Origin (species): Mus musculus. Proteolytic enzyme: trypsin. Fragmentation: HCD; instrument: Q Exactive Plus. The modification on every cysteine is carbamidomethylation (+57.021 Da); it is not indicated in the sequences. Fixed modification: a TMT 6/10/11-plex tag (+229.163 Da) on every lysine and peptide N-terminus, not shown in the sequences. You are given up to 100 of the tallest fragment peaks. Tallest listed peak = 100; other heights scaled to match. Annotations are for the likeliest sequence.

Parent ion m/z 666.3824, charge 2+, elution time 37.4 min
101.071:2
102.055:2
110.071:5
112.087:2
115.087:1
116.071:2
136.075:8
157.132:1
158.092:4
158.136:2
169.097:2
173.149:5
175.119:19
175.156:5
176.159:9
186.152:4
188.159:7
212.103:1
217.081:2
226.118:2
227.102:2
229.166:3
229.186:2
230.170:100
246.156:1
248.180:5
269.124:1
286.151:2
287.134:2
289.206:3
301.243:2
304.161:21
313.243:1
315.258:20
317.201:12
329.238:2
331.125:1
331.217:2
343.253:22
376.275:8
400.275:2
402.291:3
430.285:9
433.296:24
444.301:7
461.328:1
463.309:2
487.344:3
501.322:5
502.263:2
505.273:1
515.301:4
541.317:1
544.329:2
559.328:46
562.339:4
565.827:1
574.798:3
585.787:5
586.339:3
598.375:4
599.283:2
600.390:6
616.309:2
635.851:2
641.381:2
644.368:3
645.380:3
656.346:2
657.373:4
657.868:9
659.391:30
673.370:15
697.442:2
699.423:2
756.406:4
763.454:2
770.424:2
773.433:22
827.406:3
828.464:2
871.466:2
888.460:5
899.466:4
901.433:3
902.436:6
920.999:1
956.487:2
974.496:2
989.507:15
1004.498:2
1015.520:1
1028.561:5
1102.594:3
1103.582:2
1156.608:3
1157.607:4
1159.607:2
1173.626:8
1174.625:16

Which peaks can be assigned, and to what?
{"230.170": "tag ion", "559.328": "b3", "659.391": "y4", "433.296": "y2", "343.253": "b1", "773.433": "y5", "315.258": "a1", "989.507": "y7", "673.370": "b4", "657.868": "precursor-NH3^2", "376.275": "y1", "444.301": "b2", "888.460": "y6", "657.373": "precursor-H2O^2", "899.466": "b6", "562.339": "y3", "756.406": "y5-NH3", "645.380": "a4", "770.424": "b5", "544.329": "y3-H2O", "871.466": "a6", "956.487": "b7", "102.055": "E immonium", "641.381": "y4-H2O", "656.346": "b4-NH3", "541.317": "b3-H2O", "331.125": "internal-TDN"}

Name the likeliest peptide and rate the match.
ITDNPEGK
Posterior probability: 0.99

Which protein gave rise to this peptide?
FYN-binding protein 1 (Fyb1, O35601), residues 530 to 537.

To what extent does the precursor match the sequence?
Theory gives m/z 666.3822; the error is then +0.3 ppm.

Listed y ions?
y1, y2, y3, y4, y5, y6 and y7.

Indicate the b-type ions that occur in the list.
b1, b2, b3, b4, b5, b6 and b7.